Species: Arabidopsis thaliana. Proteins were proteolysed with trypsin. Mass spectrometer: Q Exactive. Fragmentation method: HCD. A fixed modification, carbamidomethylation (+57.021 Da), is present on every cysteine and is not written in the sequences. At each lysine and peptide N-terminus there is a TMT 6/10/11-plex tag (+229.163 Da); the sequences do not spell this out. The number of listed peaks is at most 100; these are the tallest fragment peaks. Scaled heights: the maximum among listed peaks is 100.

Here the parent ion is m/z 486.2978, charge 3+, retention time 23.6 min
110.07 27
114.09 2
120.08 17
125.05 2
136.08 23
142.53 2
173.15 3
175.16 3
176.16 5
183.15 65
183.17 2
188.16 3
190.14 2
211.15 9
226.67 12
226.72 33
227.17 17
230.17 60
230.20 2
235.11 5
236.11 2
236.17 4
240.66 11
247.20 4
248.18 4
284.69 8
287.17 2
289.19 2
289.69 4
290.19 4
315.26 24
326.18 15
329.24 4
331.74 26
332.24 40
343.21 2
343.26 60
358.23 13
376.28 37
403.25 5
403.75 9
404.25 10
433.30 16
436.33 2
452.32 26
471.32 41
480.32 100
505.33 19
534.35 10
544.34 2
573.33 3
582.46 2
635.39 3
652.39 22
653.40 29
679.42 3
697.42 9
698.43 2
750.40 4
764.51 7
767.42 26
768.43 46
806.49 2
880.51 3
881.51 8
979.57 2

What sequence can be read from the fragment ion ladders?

At charge 3+, a precursor m/z of 486.2978 gives a neutral mass of 1455.872 Da.

The y series is read from the C-terminus and starts from water plus a proton (19.018):
y1 376.28: +357.26 = K(+229.16)
y2 505.33: +129.05 = E
y3 652.39: +147.06 = F
y4 767.42: +115.03 = D
y5 880.51: +113.09 = L/I
What is left from the last y ion to MH+: 576.37 = a gap (residues unknown)

Reading from the N-terminal end, the b series starts at a proton (1.007):
b1 343.26: +342.25 = L/I with the terminal +229.16
b2 480.32: +137.06 = H

b 480.32 plus y 880.51 differs from the neutral mass plus two protons by 97.06 = P

Answer: the peptide is LHPIDFEK, with calculated mass 1455.849 Da. Caveat: nothing in these steps tells L from I.

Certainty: 99%
Labelled peaks: 480.32 [b2] | 343.26 [b1] | 230.17 [tag ion] | 376.28 [y1] | 110.07 [immonium H] | 767.42 [y4] | 452.32 [a2] | 315.26 [a1] | 652.39 [y3] | 505.33 [y2] | 120.08 [immonium F] | 326.18 [internal PID] | 240.66 [b2++] | 403.25 [b5++] | 750.40 [y4-NH3] | 880.51 [y5] | 289.19 [b3++]